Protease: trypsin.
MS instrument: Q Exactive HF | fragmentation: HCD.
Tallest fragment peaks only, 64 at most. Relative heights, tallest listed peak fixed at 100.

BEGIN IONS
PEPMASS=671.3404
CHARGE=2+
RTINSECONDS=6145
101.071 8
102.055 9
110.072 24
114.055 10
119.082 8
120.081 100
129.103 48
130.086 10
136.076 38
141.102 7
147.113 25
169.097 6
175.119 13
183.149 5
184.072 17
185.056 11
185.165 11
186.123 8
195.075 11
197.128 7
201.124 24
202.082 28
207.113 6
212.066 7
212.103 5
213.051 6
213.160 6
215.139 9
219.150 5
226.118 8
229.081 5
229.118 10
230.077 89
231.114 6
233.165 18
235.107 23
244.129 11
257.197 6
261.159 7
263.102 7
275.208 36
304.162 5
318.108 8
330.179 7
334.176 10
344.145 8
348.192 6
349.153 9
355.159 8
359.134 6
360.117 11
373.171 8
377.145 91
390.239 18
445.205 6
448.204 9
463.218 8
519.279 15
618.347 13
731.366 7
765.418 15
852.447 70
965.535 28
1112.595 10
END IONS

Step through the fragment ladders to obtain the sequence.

Neutral mass 1340.666 Da (precursor m/z 671.3404, 2+).

y ladder (C-terminus first), start = water + proton (19.018):
y1 147.113: +128.095 = K
y2 275.208: +128.095 = K
y3 390.239: +115.031 = D
y4 519.279: +129.040 = E
y5 618.347: +99.068 = V
y6 765.418: +147.071 = F
y7 852.447: +87.029 = S
y8 965.535: +113.088 = L/I
y9 1112.595: +147.060 = F
Remainder from the last y ion to MH+: 229.08 = maybe D + N; order not shown

b series, N-terminal residue first, counted from a proton (1.007):
b2 230.077: +229.070 = maybe D + N; order not shown
b3 377.145: +147.068 = F

These singly charged ions give only part of the sequence: <229.070>FLSFVEDKK. Mass does not tell L from I, so L stands for either.

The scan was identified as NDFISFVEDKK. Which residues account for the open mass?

- ND: calculated 229.070, observed 229.070
Whole peptide: calculated 1340.661 Da, measured 1340.666.

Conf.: 99%
Assignments: 102.06 imm. E, 120.08 imm. F, 129.10 y1-H2O, 130.09 y1-NH3, 147.11 y1, 201.12 IS internal, 202.08 a2, 207.11 SF-CO internal, 212.07 b2-H2O, 213.05 b2-NH3, 229.12 VE internal, 230.08 b2, 233.17 FI-CO internal, 235.11 SF internal, 244.13 DK internal, 257.20 y2-H2O, 261.16 FI internal, 263.10 DF internal, 275.21 y2, 330.18 FIS-H2O internal, 334.18 SFV internal, 344.15 VED internal, 348.19 FIS internal, 349.15 a3, 355.16 EDK-H2O internal, 359.13 b3-H2O, 360.12 b3-NH3, 373.17 EDK internal, 377.15 b3, 390.24 y3, 463.22 DFIS internal, 519.28 y4, 618.35 y5, 765.42 y6, 852.45 y7, 965.54 y8, 1112.60 y9